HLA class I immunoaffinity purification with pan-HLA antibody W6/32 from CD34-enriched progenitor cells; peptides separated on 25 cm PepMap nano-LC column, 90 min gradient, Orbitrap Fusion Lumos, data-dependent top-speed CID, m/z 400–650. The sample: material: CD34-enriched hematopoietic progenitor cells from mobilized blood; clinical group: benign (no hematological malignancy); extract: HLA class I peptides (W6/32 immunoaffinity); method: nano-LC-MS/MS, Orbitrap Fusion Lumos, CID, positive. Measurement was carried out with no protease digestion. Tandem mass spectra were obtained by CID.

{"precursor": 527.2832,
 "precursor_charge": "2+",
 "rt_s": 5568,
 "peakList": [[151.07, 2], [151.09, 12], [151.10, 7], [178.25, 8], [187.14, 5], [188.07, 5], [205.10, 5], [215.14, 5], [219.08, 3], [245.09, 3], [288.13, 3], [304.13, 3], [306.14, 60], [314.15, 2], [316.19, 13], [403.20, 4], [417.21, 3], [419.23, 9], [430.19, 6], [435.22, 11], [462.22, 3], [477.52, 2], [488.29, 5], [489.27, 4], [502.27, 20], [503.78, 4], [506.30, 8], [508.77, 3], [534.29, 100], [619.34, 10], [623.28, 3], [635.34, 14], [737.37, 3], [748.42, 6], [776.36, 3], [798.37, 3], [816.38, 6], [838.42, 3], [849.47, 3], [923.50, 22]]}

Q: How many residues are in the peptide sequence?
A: The peptide is 9 residues long.

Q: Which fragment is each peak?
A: int. TI-CO 187.14, y1 205.10, int. TI 215.14, y2-H2O 288.13, b3-H2O 304.13, y2 306.14, int. TIT 316.19, b4-H2O 417.21, y3 419.23, b4 435.22, y4-H2O 502.27, a5 506.30, b5 534.29, y5 619.34, b6 635.34, b7 748.42, b8 849.47

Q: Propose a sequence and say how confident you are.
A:
* GTYIVTITW 0.99

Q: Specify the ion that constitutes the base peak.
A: The signal at m/z 534.29 corresponds to b5, namely the first 5 residues (GTYIV), charge 1+.

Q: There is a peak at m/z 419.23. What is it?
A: At m/z 419.23 the ion is y3, which denotes the last 3 residues (ITW), charge 1+.

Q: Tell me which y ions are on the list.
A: y1, y2, y3 and y5.